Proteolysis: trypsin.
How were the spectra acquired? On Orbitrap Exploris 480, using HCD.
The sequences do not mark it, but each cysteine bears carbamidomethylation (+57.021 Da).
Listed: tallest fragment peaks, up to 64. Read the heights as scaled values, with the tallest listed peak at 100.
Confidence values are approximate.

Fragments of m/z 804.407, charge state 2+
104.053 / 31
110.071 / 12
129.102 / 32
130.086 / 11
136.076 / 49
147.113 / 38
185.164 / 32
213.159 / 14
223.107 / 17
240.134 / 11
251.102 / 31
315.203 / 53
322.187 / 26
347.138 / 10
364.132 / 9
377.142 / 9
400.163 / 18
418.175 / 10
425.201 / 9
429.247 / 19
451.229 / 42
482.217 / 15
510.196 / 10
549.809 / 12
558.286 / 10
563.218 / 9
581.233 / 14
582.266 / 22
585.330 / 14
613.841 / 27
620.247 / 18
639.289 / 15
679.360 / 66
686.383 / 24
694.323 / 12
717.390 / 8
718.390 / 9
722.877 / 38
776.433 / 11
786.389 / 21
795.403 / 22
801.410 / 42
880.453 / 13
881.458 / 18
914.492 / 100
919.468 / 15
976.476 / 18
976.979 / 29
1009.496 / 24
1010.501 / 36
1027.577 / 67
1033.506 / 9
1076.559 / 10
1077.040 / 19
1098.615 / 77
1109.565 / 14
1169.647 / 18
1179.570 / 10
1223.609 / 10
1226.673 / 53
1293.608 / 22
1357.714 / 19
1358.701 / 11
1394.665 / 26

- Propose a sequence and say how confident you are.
  YSMGAAILDKENPAK
Confidence in the match: firm

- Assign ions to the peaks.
  104.053,M immonium
129.102,y(1)-18
130.086,y(1)-17
136.076,Y immonium
147.113,y(1)
223.107,a(2)
251.102,b(2)
315.203,y(3)
347.138,SMGA internal
364.132,b(3)-18
429.247,y(4)
510.196,b(5)
549.809,y(10)^2
558.286,y(5)
581.233,b(6)
585.330,y(11)^2
613.841,y(12)^2
679.360,y(13)^2
686.383,y(6)
694.323,b(7)
722.877,y(14)^2
795.403,precursor-18^2
801.410,y(7)
914.492,y(8)
1027.577,y(9)
1033.506,b(10)-17
1098.615,y(10)
1169.647,y(11)
1179.570,b(11)
1226.673,y(12)
1293.608,b(12)
1357.714,y(13)

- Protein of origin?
  Beta-1,4-mannooligosaccharide phosphorylase (BILFYP9_03466, A0A6N2WID8, Bacteroides intestinalis), residues 240 to 254; the same sequence is also encoded elsewhere (other genes: 6).

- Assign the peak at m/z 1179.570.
  Ion: b(11). m/z: 1179.570. Corresponds to the first 11 residues (YSMGAAILDKE), charge 1+.

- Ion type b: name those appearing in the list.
  b2, b5, b6, b7, b11 and b12.